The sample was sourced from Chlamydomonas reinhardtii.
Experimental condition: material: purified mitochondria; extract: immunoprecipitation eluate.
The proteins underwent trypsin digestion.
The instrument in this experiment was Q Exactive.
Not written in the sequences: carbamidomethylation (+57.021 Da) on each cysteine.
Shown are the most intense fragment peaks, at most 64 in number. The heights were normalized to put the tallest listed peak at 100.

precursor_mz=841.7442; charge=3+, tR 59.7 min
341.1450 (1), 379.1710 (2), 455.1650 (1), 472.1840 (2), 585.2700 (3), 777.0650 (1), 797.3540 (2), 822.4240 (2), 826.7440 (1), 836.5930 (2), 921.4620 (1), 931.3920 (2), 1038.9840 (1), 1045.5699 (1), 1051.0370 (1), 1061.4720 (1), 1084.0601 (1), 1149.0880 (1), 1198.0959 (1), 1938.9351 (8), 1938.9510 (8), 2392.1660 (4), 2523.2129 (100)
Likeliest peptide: MPENLPDAQEPLWDRAPLM[Oxidation]QR
Chance of being right: 0.85
Formula: C109H171N31O34S2
Monoisotopic mass: 2522.2046 Da
Precursor error: +2.4 ppm
Matched intensity: 82%
Bond coverage: 5 of 20
Source protein: NADH dehydrogenase [ubiquinone] 1 alpha subcomplex assembly factor 3 (CHLRE_12g496800v5, A0A2K3D3H9)
Protein's organism: Chlamydomonas reinhardtii
Precursor neutral mass: 2522.211 Da
Order not shown by the fragments: P2-N4, A8-R21
Peak annotations: {"921.4620": "y15^2", "1938.9510": "y16 +P", "2392.1660": "y20", "472.1840": "b4", "585.2700": "b5 +L", "797.3540": "b7 +PD", "455.1650": "b4-17", "2523.2129": "p"}